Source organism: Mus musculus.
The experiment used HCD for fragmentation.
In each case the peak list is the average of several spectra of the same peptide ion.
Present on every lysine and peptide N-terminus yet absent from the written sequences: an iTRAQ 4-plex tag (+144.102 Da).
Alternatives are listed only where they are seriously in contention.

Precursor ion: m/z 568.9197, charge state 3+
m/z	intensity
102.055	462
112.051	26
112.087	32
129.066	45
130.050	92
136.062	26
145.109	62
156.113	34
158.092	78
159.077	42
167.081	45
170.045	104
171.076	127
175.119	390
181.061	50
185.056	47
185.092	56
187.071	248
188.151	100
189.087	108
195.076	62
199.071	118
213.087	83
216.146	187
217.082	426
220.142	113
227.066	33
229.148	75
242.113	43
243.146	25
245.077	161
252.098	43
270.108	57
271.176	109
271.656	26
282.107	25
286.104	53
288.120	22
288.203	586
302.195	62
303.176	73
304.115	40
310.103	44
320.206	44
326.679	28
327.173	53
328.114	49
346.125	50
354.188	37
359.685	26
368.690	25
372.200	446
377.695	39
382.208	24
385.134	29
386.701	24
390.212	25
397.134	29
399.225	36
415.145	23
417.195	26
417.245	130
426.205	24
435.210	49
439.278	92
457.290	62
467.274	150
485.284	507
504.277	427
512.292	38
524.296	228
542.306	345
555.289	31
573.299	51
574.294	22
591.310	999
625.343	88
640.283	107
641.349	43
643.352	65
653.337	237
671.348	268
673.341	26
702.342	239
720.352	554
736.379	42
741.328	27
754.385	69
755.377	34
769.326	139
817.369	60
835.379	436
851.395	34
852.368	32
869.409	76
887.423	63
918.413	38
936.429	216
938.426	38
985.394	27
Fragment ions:
mz,ion
102.055,imm E
112.087,imm R-NH3
145.109,tag ion
158.092,y_1-NH3
159.077,int. GE-CO
175.119,y_1
187.071,int. GE
188.151,a_1
189.087,int. TD-CO
199.071,int. TD-H2O
216.146,b_1
217.082,int. TD
227.066,int. DE-H2O
245.077,int. DE
270.108,int. GET-H2O
271.176,y_2-NH3
286.104,int. ESS-H2O
288.120,int. GET
288.203,y_2
303.176,b_2
304.115,int. ESS
328.114,int. ETD-H2O
346.125,int. ETD
372.200,b_3-H3PO4
417.195,int. SSEL
417.245,y_3
485.284,b_4-H3PO4
504.277,y_4
542.306,b_5-H3PO4
573.299,y_5-H2O
574.294,y_5-H2O 13C
591.310,y_5
640.283,b_5
671.348,b_6-H3PO4
702.342,y_6-H2O
720.352,y_6
741.328,a_6
769.326,b_6
817.369,y_7-H2O
835.379,y_7
852.368,b_7-H2O
887.423,b_8-H3PO4
918.413,y_8-H2O
936.429,y_8
985.394,b_8
First choice: ASS[Phospho]LGETDESSELR, 0.95
Modifications: phosphorylation on S3
Chemical formula: C62[13C]3H110N18[15N]O32P
Protein: Serine/threonine-protein kinase N2 (Pkn2, Q8BWW9)
Residues: 580-593
Protein's organism: Mus musculus